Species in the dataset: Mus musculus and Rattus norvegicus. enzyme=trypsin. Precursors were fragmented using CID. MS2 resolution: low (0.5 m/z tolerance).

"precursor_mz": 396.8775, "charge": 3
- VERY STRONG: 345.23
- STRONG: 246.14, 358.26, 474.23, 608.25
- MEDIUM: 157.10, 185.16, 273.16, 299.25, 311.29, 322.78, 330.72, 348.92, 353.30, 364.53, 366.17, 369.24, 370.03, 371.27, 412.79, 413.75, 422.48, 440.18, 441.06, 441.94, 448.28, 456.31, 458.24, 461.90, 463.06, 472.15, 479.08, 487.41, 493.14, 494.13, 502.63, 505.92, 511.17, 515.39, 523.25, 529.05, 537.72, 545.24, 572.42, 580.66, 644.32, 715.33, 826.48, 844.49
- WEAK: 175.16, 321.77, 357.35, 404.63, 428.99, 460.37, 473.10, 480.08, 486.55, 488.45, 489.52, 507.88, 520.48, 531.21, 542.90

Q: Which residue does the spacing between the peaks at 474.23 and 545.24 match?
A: The difference is 71.01, which corresponds to alanine (A), residue mass 71.04.

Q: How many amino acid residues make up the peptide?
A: It has 12 residues.

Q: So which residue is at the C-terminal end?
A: Arginine, i.e. R.

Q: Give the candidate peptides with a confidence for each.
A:
#1 LASVSADAEVAR (0.99)

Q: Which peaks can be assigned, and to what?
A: y1 (175.16); y2 (246.14); y3 (345.23); y4 (474.23); y5 (545.24); y5²⁺ (273.16); y6²⁺ (330.72); y7²⁺ (366.17); b2 (185.16); b4 (371.27); b5 (458.24); b7 (644.32); b7²⁺ (322.78); b8 (715.33); b8²⁺ (358.26); b10²⁺ (472.15); b11²⁺ (507.88); y7-H2O²⁺ (357.35); a2 or y1-H2O (157.10)

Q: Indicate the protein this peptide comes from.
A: Microtubule-associated protein 2 (Map2, P20357, Mus musculus), residues 821 to 832; number of other genes with the same peptide: 1.

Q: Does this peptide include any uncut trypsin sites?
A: Missed cleavages: none.

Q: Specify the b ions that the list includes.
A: b2, b4, b5, b7, b8, b10 and b11.